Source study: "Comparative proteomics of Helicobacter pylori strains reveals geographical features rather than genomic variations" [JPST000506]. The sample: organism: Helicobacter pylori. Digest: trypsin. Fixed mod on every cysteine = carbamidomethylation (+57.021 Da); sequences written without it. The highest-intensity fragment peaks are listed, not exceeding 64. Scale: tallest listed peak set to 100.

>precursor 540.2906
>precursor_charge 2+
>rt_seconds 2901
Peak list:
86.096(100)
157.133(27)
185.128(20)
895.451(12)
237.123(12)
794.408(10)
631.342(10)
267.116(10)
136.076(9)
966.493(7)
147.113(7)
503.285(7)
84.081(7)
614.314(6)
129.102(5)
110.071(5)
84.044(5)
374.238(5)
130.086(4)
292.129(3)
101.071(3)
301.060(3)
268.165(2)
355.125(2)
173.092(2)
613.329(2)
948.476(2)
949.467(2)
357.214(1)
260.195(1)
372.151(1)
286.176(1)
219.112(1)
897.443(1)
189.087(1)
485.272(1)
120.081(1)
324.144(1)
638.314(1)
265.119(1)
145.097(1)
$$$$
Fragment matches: E-H2O immonium = 84.044, K-NH3 immonium = 84.081, L/I immonium = 86.096, Q immonium = 101.071, y1-H2O = 129.102, y1-NH3 = 130.086, Y immonium = 136.076, internal-AT-CO = 145.097, y1 = 147.113, a2 = 157.133, internal-AT = 173.092, b2 = 185.128, internal-TY-CO = 237.123, y2 = 260.195, internal-TY = 265.119, b3-H2O = 268.165, b3 = 286.176, internal-YQ = 292.129, y3-NH3 = 357.214, internal-QEN = 372.151, y3 = 374.238, y4-H2O = 485.272, y4 = 503.285, y5-H2O = 613.329, y5-NH3 = 614.314, y5 = 631.342, y6 = 794.408, y7 = 895.451, y8-H2O = 948.476, y8-NH3 = 949.467, y8 = 966.493
Rank 1: IATYQENLK (prob. 0.99)
Calculated monoisotopic mass: 1078.5659 Da
Error: +0.7 ppm
Explained intensity: 91%
Bond coverage: 8 of 8
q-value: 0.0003
Precursor neutral mass: 1078.567 Da
Order not shown by the fragments: none